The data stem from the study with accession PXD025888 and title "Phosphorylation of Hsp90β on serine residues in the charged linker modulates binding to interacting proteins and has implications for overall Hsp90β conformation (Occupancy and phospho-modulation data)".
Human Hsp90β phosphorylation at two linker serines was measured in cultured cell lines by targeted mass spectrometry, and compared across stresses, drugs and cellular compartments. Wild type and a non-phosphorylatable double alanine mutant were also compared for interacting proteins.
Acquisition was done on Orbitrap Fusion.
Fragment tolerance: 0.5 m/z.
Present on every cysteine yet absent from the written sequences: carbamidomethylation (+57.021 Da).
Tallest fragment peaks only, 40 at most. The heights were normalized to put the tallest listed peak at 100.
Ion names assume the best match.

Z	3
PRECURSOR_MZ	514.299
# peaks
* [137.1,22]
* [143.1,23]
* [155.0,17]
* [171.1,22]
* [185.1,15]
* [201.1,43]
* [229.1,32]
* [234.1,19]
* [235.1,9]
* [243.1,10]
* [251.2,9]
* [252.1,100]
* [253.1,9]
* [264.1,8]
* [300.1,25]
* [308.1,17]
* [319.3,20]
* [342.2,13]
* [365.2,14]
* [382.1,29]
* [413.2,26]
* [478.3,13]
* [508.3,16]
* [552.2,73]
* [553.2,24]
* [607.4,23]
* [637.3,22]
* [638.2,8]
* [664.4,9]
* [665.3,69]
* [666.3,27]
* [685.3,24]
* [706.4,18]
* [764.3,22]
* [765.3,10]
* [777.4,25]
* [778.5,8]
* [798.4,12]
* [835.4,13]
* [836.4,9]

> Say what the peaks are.
155.0,y1 +K[+8.0142]
252.1,y2 +P
365.2,y3 +L
478.3,y4 +L
607.4,y5 +E
706.4,y6 +V
777.4,y7 +A
171.1,b2 +AV
308.1,b3 +H
552.2,b5 +ED
665.3,b6 +I
764.3,b7 +V
835.4,b8 +A
137.1,y1-18
234.1,y2-18
143.1,a2
637.3,a6
508.3,precursor-18^3+
553.2,b5 isotope
666.3,b6 isotope
765.3,b7 isotope
778.5,y7 isotope
836.4,b8 isotope

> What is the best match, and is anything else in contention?
AVHEDIVAVELLPK[+8.0142] (0.99)